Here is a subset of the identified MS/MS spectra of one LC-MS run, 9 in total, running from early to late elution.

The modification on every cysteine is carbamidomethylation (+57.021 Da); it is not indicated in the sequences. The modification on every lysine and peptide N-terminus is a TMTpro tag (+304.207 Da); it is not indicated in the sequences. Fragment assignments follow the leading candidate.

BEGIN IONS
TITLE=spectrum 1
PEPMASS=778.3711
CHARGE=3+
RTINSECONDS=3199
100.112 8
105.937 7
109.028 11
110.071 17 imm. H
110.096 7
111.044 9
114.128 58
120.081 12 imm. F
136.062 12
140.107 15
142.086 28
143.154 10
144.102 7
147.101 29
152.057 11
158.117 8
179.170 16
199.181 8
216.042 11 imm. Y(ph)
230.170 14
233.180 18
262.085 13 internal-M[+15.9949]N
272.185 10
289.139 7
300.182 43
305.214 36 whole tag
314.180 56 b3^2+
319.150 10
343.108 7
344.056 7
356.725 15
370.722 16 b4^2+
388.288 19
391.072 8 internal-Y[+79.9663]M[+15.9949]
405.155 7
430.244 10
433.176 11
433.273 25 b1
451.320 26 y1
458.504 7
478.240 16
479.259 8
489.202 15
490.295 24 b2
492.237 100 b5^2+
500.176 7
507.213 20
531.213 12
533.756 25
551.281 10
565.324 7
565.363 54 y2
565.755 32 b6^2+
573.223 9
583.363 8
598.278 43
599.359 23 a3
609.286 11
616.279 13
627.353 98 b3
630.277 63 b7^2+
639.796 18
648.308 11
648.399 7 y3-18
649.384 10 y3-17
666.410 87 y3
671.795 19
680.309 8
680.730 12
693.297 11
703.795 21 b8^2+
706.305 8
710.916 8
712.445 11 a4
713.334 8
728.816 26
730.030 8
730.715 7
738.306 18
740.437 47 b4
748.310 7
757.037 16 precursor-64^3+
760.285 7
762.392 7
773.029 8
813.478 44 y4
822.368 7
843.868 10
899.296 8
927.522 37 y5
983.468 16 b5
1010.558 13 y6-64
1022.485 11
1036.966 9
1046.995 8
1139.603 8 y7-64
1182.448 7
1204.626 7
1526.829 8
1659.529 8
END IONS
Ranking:
  QGHIY[+79.9663]M[+15.9949]EM[+15.9949]NFTNK: confident
PTMs: phosphorylation on Y5, oxidation on M6 and oxidation on M8
Mass error: +1.6 ppm
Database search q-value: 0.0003
Protein's organism: Homo sapiens
Precursor neutral mass: 2332.091 Da

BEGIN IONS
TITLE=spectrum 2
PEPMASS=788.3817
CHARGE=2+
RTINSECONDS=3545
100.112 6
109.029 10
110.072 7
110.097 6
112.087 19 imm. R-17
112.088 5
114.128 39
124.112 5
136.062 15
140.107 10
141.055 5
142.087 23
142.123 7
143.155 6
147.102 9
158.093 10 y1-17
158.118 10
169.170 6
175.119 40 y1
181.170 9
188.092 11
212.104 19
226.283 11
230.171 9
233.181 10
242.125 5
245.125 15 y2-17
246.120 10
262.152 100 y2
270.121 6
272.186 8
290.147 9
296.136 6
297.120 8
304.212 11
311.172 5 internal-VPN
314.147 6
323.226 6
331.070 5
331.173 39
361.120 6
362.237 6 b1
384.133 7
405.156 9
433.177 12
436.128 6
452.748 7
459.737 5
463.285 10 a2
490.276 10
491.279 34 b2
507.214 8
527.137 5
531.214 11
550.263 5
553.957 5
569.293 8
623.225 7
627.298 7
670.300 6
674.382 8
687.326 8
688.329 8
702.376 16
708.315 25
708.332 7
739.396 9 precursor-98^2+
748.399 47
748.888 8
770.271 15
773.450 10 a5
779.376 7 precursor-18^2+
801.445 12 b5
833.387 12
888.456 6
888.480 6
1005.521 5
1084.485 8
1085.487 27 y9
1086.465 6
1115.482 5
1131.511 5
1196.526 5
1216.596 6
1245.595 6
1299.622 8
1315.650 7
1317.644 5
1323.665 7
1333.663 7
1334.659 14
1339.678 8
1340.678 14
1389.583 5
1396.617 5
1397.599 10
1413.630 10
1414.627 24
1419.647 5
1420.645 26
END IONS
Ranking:
  GEVPNGY[+79.9663]NVSR: probable
PTMs: phosphorylation on Y7
Mass error: +4.7 ppm
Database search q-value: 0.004
Precursor neutral mass: 1574.749 Da

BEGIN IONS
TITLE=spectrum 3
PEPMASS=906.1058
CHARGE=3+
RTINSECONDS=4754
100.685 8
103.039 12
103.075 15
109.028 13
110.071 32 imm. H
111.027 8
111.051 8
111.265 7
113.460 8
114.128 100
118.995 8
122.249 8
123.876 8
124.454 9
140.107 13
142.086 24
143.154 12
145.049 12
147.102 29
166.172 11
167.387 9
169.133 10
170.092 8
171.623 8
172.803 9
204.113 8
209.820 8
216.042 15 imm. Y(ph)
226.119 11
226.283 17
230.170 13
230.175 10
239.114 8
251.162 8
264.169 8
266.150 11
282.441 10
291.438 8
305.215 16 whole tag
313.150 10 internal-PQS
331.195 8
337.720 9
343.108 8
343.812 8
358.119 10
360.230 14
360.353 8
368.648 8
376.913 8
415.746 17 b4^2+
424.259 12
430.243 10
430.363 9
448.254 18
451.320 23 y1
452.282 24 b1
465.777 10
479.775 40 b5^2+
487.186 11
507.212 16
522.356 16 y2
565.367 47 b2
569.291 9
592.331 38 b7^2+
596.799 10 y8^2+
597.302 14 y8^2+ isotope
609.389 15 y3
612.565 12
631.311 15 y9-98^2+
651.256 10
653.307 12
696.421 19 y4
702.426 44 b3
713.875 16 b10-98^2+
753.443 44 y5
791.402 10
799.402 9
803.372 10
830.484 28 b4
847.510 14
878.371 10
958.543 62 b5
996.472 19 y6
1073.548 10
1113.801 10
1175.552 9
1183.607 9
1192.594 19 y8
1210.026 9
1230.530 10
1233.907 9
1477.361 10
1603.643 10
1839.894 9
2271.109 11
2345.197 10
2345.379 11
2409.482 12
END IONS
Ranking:
  FIHQQPQSSS[+79.9663]PVY[+79.9663]GSSAK: probable
  FIHQQPQSS[+79.9663]SPVY[+79.9663]GSSAK: unlikely
  FIHQQPQS[+79.9663]SSPVY[+79.9663]GSSAK: unlikely
PTMs: phosphorylation on S10 and phosphorylation on Y13
Mass error: -0.0 ppm
Protein's organism: Homo sapiens
Precursor neutral mass: 2715.296 Da

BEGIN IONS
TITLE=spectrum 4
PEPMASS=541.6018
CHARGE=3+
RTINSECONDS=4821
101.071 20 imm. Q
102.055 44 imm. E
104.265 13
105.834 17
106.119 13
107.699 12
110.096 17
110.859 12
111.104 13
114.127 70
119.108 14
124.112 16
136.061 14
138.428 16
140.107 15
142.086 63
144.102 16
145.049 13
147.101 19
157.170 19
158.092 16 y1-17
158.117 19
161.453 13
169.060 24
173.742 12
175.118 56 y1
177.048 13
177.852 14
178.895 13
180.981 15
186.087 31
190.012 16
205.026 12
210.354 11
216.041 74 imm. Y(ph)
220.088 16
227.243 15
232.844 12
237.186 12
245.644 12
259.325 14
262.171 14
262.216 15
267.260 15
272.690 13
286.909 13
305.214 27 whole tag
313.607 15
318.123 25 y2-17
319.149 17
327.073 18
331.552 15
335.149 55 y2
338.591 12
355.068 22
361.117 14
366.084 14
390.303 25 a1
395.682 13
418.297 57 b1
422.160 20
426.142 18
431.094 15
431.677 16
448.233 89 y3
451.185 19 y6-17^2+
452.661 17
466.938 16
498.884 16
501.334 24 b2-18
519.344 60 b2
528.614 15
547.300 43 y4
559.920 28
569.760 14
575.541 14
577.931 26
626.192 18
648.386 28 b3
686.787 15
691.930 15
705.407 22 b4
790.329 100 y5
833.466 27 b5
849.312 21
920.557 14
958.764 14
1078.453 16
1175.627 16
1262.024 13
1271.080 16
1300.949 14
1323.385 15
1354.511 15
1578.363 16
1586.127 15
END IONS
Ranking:
  LTEGQY[+79.9663]VLCR: confident
PTMs: phosphorylation on Y6
Mass error: -1.5 ppm
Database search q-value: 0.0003
Protein's organism: Homo sapiens
Precursor neutral mass: 1621.784 Da

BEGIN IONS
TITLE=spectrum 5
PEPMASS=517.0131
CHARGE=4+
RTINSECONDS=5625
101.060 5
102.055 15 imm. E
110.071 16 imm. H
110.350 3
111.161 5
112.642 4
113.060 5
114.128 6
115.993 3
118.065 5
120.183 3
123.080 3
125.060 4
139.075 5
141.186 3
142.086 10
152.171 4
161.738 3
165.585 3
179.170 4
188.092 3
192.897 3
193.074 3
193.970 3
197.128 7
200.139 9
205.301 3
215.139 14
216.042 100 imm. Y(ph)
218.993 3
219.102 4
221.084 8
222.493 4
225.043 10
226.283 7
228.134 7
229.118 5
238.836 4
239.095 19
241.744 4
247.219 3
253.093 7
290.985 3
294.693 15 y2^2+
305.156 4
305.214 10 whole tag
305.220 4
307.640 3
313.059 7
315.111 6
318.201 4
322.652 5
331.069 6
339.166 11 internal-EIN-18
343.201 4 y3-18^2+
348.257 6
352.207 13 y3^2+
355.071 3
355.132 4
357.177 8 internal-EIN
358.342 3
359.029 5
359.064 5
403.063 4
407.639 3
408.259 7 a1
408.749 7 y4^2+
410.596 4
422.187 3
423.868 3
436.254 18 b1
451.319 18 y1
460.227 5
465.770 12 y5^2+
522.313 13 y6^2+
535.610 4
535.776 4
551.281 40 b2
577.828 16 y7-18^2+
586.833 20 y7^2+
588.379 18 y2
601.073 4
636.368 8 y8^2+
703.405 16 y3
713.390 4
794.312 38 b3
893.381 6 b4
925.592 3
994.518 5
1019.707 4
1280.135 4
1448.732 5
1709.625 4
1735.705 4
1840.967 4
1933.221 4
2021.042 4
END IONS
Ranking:
  MDY[+79.9663]VEINIDHK: confident
PTMs: phosphorylation on Y3
Mass error: -0.7 ppm
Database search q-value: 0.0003
Protein's organism: Homo sapiens
Precursor neutral mass: 2064.023 Da

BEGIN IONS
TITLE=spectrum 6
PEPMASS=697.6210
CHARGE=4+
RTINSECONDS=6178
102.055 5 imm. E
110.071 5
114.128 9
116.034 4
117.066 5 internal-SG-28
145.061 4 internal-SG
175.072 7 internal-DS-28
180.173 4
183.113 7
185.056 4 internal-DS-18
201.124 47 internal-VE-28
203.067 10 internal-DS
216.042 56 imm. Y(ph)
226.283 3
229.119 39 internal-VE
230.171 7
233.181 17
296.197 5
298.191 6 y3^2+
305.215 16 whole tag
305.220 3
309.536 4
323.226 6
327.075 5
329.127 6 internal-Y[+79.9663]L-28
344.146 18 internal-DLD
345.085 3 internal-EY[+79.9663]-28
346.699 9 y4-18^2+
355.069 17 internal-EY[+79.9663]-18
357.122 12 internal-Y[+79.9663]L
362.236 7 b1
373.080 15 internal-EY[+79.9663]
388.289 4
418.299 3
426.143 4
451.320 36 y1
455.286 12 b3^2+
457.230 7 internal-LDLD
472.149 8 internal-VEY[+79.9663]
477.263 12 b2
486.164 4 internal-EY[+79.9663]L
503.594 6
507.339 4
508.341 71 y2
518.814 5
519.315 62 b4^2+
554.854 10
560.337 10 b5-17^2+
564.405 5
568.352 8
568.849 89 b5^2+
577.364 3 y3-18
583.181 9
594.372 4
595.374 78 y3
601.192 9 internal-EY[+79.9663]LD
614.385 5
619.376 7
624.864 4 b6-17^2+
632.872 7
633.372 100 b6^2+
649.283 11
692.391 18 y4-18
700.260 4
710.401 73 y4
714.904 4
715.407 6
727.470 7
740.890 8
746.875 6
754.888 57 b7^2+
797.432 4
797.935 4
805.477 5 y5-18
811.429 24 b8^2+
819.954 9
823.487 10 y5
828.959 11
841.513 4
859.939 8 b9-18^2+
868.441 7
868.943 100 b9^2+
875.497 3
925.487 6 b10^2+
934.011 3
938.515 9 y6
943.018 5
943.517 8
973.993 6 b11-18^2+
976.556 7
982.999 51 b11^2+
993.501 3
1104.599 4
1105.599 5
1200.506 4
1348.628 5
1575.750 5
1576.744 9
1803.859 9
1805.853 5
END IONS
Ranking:
  GDKQVEY[+79.9663]LDLDLDSGK: confident
PTMs: phosphorylation on Y7
Mass error: -0.4 ppm
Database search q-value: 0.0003
Protein's organism: Homo sapiens
Precursor neutral mass: 2786.455 Da

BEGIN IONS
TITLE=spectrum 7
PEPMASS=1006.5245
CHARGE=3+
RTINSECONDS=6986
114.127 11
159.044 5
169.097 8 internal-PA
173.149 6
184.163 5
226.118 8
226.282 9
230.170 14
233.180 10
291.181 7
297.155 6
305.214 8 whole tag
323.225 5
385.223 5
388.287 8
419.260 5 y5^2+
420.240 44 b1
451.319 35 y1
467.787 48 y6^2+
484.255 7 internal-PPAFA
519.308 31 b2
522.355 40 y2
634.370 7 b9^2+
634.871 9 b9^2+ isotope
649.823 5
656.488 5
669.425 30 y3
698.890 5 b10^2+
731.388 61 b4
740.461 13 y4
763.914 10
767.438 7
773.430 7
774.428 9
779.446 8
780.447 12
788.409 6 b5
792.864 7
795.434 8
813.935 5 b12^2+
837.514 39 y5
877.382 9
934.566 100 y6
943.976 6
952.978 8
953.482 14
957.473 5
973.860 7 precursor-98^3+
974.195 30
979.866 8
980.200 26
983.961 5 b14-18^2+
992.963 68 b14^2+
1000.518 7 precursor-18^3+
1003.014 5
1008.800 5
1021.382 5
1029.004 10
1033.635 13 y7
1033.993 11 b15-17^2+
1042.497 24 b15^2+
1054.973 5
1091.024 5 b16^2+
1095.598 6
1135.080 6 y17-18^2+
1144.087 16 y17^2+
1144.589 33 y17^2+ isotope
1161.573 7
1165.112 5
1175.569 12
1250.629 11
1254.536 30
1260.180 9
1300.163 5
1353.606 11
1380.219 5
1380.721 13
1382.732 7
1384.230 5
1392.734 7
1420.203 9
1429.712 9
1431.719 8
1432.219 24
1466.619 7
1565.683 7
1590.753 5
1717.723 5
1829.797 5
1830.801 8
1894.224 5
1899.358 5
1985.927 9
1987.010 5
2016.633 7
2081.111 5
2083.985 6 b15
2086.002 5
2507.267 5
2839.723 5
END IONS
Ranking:
  DVPDGPLLREETY[+79.9663]DVPPAFAK: confident
PTMs: phosphorylation on Y13
Mass error: +2.4 ppm
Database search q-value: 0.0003
Protein's organism: Homo sapiens
Precursor neutral mass: 3016.552 Da

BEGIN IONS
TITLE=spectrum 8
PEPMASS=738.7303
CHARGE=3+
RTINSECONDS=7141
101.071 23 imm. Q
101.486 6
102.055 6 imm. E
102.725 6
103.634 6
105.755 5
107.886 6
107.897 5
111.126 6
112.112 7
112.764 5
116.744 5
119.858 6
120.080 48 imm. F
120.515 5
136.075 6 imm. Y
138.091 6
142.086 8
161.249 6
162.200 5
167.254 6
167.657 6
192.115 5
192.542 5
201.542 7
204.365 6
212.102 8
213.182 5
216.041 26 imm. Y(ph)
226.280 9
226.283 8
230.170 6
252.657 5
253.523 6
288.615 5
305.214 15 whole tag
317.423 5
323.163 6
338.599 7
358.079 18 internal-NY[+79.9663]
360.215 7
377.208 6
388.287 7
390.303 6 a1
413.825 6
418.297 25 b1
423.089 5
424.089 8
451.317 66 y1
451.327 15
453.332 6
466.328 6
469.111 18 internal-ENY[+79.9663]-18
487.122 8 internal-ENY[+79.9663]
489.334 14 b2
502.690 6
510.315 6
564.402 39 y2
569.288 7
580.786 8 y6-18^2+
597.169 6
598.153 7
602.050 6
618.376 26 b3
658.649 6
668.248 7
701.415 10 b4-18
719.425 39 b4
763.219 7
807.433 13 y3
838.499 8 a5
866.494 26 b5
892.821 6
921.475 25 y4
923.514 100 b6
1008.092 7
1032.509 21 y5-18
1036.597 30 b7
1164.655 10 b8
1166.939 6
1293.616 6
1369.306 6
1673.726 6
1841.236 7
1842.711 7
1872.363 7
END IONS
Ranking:
  IAETFGLQENY[+79.9663]IK: confident
PTMs: phosphorylation on Y11
Mass error: +2.7 ppm
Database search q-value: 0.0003
Protein's organism: Homo sapiens
Precursor neutral mass: 2213.169 Da

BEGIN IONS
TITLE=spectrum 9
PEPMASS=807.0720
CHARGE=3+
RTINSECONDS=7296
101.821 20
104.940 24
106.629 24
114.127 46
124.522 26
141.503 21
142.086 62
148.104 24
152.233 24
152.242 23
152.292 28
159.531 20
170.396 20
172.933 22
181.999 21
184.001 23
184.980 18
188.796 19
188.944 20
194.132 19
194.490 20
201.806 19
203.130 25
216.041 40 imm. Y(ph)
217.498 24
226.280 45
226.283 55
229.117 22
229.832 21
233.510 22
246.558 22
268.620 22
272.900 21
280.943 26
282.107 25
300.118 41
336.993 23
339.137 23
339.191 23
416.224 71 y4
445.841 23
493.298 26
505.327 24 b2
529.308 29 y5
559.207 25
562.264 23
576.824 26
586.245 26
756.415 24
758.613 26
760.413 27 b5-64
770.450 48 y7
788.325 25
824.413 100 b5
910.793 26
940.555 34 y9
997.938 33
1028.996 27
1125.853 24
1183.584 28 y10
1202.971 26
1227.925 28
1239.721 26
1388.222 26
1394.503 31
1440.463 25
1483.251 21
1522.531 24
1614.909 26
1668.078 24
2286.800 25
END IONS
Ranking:
  SIGM[+15.9949]DPSDIY[+79.9663]AVIQIPGSR: probable
PTMs: oxidation on M4 and phosphorylation on Y10
Mass error: +4.8 ppm
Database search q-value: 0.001
Protein's organism: Homo sapiens
Precursor neutral mass: 2418.194 Da

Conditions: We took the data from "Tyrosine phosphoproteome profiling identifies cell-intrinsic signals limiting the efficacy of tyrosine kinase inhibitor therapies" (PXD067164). Source organism: Homo sapiens. Urea lysis, reduction/alkylation, trypsin digestion, C18 desalting, TMTpro labelling and pooling, anti-phosphotyrosine (4G10, PT-66) immunoprecipitation plus Fe-NTA enrichment; 140-min C18 nanoLC gradient, DDA on Orbitrap Exploris 480. Recorded for this sample: material: cultured cancer cells; medium: RPMI-1640 with 10% FBS; extract: phosphotyrosine peptide immunoprecipitation then Fe-NTA enrichment. Protein cleavage by trypsin. Acquisition details: instrument Orbitrap Exploris 480, fragmentation HCD.